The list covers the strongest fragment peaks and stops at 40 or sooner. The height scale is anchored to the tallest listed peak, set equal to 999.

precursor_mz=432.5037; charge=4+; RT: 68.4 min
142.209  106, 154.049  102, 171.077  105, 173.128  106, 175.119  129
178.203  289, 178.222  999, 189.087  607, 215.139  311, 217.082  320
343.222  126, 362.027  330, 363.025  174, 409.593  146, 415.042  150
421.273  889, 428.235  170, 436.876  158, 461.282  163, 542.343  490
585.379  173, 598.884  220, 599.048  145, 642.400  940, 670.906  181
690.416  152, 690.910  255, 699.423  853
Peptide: SEINSLK[GG]GLLLNRR
Reliability: 99%
Mods: a diglycine remnant of ubiquitin on K7 | Mass error: +0.4 ppm | Matched intensity: 57% | Bond coverage: 7 of 13 | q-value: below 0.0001 | Organism: Homo sapiens
Fragment ions:
142.209  106 "?", 154.049  102 "?", 171.077  105 "?", 173.128  106 "?", 175.119  129 "y1"
178.203  289 "?", 178.222  999 "?", 189.087  607 "a2", 215.139  311 "?", 217.082  320 "b2"
343.222  126 "?", 362.027  330 "?", 363.025  174 "?", 409.593  146 "?", 415.042  150 "?"
421.273  889 "y7++", 428.235  170 "y3-NH3", 436.876  158 "?", 461.282  163 "?", 542.343  490 "y8++"
585.379  173 "?", 598.884  220 "y9++", 599.048  145 "?", 642.400  940 "y10++", 670.906  181 "?"
690.416  152 "y11-H2O++", 690.910  255 "y11-NH3++", 699.423  853 "y11++"

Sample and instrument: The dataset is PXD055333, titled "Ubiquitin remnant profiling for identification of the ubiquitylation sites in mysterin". The sample comes from Homo sapiens. Sample details: strain: HEK293T; material: cells; genotype: mysterin wild type overexpression; extract: K-ε-GG ubiquitin remnant peptide enrichment. Cleaved with trypsin. Mass spectrometer Orbitrap Fusion Lumos, fragmentation HCD.